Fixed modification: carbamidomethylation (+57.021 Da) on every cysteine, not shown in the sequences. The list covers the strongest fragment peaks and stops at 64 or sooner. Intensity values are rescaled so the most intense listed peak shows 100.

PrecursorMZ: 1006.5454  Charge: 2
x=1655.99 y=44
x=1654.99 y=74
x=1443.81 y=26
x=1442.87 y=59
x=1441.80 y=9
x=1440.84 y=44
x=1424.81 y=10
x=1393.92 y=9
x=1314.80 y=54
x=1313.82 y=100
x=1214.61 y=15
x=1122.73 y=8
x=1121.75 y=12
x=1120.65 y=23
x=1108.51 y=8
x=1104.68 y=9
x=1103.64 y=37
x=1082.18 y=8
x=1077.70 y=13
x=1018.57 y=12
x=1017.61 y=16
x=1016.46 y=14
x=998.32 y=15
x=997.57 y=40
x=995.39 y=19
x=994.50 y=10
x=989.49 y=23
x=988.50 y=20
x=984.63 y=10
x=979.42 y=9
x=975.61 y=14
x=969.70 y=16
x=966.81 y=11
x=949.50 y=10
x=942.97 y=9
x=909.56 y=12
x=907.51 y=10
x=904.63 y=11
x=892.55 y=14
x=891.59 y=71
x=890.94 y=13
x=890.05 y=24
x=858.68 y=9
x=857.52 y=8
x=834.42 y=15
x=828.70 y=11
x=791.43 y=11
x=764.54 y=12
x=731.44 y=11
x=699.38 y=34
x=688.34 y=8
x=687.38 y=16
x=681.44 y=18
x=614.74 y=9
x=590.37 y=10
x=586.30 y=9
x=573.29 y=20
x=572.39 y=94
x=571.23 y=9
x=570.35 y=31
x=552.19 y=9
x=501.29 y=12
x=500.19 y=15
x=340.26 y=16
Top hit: KAGTPDEPLVLGFDAAGVVR
Assignment confidence: 0.99
Calculated monoisotopic mass: 2011.0738 Da
Share of listed intensity explained: 62%
Bonds covered: 8 of 19
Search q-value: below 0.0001
Source protein: Zinc-type alcohol dehydrogenase-like protein (L860_08735, A0A9X5LTD4)
Observed mass: 2011.076 Da
Assigned peaks: 340.26: b4-18, 570.35: b6, 571.23: b6+i, 572.39: y6, 573.29: y6+i, 681.44: b7-18, 687.38: y7, 688.34: y7+i, 699.38: b7, 834.42: y8, 891.59: y9, 909.56: b9, 997.57: precursor-18^2, 1103.64: y11, 1313.82: y13, 1314.80: y13+i, 1424.81: y14-18, 1440.84: b14, 1441.80: b14+i, 1442.87: y14, 1443.81: y14+i, 1654.99: y16, 1655.99: y16+i

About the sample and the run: The biological source of the sample is Cutibacterium granulosum DSM 20700. The digesting enzyme was trypsin. Data were collected with CID fragmentation on Orbitrap Fusion Lumos. Low-resolution MS/MS; allow 0.5 m/z on fragment masses.